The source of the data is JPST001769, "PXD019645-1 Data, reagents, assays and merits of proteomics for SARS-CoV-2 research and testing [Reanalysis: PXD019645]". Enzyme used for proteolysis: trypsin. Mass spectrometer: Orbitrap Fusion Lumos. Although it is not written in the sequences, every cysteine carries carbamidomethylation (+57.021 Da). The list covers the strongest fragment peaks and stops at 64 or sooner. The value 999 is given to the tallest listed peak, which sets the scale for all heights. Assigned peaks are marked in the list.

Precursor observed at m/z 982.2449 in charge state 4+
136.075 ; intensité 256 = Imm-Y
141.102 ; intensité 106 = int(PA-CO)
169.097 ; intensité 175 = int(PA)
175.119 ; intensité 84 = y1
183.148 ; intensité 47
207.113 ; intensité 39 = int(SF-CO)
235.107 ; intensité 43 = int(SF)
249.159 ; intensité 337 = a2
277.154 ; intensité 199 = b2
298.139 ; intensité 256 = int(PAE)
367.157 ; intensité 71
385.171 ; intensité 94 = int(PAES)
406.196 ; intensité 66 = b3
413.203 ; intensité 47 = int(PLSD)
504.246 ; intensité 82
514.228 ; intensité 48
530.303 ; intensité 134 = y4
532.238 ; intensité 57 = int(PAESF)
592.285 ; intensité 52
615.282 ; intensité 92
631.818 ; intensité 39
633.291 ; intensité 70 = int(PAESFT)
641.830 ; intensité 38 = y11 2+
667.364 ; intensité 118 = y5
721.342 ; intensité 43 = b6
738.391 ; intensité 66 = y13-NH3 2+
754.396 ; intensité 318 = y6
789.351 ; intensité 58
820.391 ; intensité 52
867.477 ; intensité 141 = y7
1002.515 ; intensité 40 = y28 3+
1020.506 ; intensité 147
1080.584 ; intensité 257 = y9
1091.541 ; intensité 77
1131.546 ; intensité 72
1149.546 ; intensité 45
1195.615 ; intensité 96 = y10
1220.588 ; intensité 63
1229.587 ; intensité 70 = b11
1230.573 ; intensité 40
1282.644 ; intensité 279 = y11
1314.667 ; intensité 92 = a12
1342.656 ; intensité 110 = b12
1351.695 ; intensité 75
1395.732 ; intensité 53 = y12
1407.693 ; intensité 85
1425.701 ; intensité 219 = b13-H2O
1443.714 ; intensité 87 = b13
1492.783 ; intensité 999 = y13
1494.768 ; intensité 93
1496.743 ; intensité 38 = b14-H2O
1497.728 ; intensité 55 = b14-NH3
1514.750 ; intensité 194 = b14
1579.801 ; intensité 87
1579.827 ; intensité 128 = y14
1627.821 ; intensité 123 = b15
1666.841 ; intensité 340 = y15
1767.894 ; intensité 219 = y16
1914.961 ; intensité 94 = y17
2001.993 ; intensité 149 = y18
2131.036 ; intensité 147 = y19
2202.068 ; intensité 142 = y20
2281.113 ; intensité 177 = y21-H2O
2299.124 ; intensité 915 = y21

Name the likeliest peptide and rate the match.
YLESLDLSHNGLTALPAESFTSSPLSDVNLSHNQLR
Posterior probability: 99%
Not ruled out: none